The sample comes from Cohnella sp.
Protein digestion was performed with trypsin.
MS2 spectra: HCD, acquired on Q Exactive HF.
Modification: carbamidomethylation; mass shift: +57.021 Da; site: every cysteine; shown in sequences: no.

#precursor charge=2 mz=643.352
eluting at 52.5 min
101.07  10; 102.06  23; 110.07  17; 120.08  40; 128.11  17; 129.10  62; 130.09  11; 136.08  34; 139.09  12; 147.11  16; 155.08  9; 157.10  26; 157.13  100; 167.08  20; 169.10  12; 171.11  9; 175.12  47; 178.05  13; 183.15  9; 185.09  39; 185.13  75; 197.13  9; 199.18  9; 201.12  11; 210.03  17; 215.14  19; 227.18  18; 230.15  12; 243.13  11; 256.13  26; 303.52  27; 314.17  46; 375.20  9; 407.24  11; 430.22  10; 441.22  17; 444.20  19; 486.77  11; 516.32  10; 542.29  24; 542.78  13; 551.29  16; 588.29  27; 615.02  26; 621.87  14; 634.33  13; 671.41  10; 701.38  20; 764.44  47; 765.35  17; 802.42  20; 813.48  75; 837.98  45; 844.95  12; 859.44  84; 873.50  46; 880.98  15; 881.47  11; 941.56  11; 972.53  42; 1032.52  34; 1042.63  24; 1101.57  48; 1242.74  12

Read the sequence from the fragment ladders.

Given a precursor m/z of 643.352 and a charge of 2+, the neutral mass equals 1284.689 Da.

Reading from the C-terminal end, the y series starts at water plus a proton (19.018):
y1 175.12: +156.10 = R
y3 441.22: +266.10 = possibly E + H
y4 588.29: +147.07 = F
y5 701.38: +113.09 = L/I
y6 802.42: +101.04 = T
y7 859.44: +57.02 = G
y8 972.53: +113.09 = L/I
y9 1101.57: +129.04 = E
From the last y ion up to MH+: 184.13 = possibly A + L/I

Reading from the N-terminal end, the b series starts at a proton (1.007):
b2 185.13: +184.12 = possibly A + L/I
b3 314.17: +129.04 = E

These singly charged ions give only part of the sequence: [184.12 Da]ELGTLF[266.10 Da]R. Read L as L or I.

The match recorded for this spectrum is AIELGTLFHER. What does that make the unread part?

Gap 184.12 -> AI (184.121)
Gap 266.10 -> HE (266.102)
Its calculated mass is 1284.683 Da, and the precursor gives 1284.689.

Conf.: 0.99
Peaks accounted for: 157.13 -> a2+ | 859.44 -> y7+ | 185.13 -> b2+ | 1101.57 -> y9+ | 175.12 -> y1+ | 314.17 -> b3+ | 972.53 -> y8+ | 120.08 -> immonium F | 588.29 -> y4+ | 542.29 -> y9-H2O++ | 102.06 -> immonium E | 701.38 -> y5+ | 802.42 -> y6+ | 215.14 -> TL internal | 110.07 -> immonium H | 441.22 -> y3+ | 551.29 -> y9++ | 542.78 -> y9-NH3++ | 486.77 -> y8++ | 243.13 -> IE internal | 430.22 -> y7++ | 171.11 -> LG internal | 197.13 -> TL-H2O internal